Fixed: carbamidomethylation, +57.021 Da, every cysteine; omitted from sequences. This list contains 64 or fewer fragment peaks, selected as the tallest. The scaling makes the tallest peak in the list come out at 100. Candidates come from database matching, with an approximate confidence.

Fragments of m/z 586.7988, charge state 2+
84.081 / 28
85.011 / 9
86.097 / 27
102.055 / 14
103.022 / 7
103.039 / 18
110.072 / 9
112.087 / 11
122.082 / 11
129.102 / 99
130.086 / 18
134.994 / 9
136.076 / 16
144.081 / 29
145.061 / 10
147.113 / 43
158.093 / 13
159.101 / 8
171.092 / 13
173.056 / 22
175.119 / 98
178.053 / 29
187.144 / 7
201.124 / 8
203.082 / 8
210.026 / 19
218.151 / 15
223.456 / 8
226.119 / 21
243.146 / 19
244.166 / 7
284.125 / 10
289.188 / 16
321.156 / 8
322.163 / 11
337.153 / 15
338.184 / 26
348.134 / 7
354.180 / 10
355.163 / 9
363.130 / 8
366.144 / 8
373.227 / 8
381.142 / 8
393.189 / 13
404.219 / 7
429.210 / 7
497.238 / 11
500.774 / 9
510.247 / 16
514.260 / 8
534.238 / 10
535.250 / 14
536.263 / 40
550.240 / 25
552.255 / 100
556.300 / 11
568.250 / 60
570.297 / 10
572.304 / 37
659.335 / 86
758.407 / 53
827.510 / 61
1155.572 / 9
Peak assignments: imm(K-NH3) = 84.081, imm(E) = 102.055, y1-H2O = 129.102, y1-NH3 = 130.086, a1 = 145.061, y1 = 147.113, b1 = 173.056, y2-NH3 = 201.124, y2 = 218.151, internal PAD = 284.125, y3 = 289.188, internal PADA = 355.163, y4 = 404.219, b4-NH3 = 497.238, y10^2+ = 500.774, b4 = 514.260, y6 = 572.304, y7 = 659.335, y8 = 758.407
Ranked matches:
* [+43.0058]-ENKVSPADAAK (90%)
PTMs: carbamylation on the N-terminus
Theoretical neutral mass: 1171.5833 Da
Mass error: -0.2 ppm
Explained intensity: 36%
Bonds covered: 8 of 10
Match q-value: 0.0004
Protein: Small ribosomal subunit protein eS26A (RPS26A, P39938)
Position in protein: 106-116
Measured neutral mass: 1171.583 Da
Residues the ladder does not order: N2-K3, P6-A7

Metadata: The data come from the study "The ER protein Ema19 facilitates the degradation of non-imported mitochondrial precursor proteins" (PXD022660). Species listed for the study: Chlamydomonas reinhardtii and Saccharomyces cerevisiae. Sample conditions: material: cell lysate; medium: full medium with 2% glucose; extract: GFP-Trap co-immunoprecipitation, on-bead tryptic digest. Proteolysis was carried out with trypsin. Mass spectrometer: Q Exactive HF. Fragment peaks have been charge-reduced to 1+ wherever their charge could be determined.